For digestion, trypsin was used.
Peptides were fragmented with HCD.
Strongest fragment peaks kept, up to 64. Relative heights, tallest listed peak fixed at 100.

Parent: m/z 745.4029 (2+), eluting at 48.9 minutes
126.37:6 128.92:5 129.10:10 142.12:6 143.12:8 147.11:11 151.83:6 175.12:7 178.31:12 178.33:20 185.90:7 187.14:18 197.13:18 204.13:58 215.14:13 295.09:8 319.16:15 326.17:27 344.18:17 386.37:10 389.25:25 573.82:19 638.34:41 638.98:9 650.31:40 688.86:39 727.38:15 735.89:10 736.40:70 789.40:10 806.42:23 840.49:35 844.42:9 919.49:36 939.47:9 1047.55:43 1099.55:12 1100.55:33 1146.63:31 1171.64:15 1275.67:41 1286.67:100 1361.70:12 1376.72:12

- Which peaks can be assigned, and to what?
  y1 +K	147.11
y2 +G	204.13
y3 +D	319.16
y6 +PSF	650.31
y7 +R	806.42
y8 +L	919.49
y9 +Q	1047.55
y10 +V	1146.63
y10^2+	573.82
y11 +E	1275.67
y11^2+	638.34
y12 +T	1376.72
y12^2+	688.86
b2 +LT	215.14
b3 +E	344.18
b7	840.49
b10 +PSF	1171.64
b11 +D	1286.67
y1-H2O	129.10
b2-H2O	197.13
b3-H2O	326.17
a2	187.14
parent-H2O^2+	736.40

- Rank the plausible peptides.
  * LTEVQLRPSFDGK (near certain)

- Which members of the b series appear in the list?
  b2, b3, b7, b10 and b11.

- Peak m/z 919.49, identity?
  The signal at m/z 919.49 is annotated y8: the last 8 residues (LRPSFDGK), charge 1+.